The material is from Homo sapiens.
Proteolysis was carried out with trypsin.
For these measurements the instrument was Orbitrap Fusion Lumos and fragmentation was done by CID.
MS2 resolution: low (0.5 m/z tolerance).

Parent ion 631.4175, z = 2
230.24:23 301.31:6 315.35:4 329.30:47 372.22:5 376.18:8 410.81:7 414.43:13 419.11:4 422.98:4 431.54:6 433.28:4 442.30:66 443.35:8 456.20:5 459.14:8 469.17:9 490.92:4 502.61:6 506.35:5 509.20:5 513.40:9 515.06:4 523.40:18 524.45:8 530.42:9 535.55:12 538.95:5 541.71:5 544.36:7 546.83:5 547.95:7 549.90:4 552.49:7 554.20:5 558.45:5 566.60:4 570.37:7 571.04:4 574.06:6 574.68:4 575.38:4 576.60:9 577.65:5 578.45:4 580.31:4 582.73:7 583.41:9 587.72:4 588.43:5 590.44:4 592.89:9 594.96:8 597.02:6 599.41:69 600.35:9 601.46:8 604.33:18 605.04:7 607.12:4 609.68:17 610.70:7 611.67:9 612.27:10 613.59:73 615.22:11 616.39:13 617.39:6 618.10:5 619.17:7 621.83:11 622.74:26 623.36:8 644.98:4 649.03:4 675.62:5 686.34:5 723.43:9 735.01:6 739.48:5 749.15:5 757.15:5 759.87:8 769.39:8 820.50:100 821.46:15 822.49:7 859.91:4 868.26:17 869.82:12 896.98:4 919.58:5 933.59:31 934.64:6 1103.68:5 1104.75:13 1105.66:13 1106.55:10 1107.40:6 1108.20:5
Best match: [TMT6plex]-VIPTVFK[TMT6plex] (probable, 95%)
Elemental formula: C56[13C]8H106N10[15N]2O13
Calculated mass: 1260.8211 Da
Precursor error: -0.5 ppm
Share of listed intensity explained: 36%
Cleavages seen: 5 of 6
Protein: Indoleamine 2,3-dioxygenase 1 (IDO1, P14902)
Species: Homo sapiens
Measured neutral mass: 1260.820 Da
Residues the ladder does not order: T4-V5
Peaks accounted for: 301.31 a1; 329.30 b1; 376.18 y1; 414.43 a2; 442.30 b2; 443.35 b2 iso1; 506.35 y2-NH3; 523.40 y2; 524.45 y2 iso1; 604.33 y3-H2O; 622.74 prec-H2O²⁺; 723.43 y4; 739.48 b5; 820.50 y5; 821.46 y5 iso1; 933.59 y6; 934.64 y6 iso1